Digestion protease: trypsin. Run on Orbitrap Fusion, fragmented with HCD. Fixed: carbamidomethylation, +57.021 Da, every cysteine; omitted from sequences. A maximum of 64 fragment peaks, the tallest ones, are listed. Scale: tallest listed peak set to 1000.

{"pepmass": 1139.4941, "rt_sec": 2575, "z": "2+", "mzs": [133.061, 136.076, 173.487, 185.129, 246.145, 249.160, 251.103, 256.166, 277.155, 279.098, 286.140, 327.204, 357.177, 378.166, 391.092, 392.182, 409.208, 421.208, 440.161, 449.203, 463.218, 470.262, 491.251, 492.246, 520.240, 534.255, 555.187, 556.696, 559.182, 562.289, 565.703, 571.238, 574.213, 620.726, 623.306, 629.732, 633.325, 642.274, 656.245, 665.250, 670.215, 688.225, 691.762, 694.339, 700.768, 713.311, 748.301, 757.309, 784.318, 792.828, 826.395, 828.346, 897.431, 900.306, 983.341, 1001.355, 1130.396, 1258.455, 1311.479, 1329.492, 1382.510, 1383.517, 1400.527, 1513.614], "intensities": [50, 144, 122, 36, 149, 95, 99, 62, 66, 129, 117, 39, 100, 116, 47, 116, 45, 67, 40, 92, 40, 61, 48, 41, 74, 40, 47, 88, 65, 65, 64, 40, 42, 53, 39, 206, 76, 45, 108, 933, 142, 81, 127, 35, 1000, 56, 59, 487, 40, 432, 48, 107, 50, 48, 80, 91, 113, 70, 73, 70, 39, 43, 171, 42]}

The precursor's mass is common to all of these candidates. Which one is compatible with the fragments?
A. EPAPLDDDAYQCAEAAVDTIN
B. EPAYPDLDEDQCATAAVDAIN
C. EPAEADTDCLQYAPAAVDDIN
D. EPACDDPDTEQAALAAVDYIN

Answer: D, EPACDDPDTEQAALAAVDYIN.

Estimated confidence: 99%
Ion assignments:
1400.53	b13
246.15	y2
136.08	Imm-Y
670.22	b6-H2O
286.14	int(AVD)
378.17	int(VDY)
392.18	y3-NH3
1130.40	b10
357.18	int(AAVD)
449.20	int(AVDY)
1001.36	b9
688.23	b6
983.34	b9-H2O
1311.48	b12-H2O
1329.49	b12
1258.46	b11
559.18	int(PACDD)
256.17	int(AAL)
133.06	y1
900.31	b8
491.25	int(VDYI)
555.19	b5-H2O
391.09	int(CDD)
642.27	int(PDTEQA)
409.21	y3
1383.52	b13-H2O isotope
1513.61	b14
440.16	b4-H2O
571.24	int(PDTEQ)
327.20	int(AALA)
623.31	y5
1382.51	b13-H2O
694.34	y6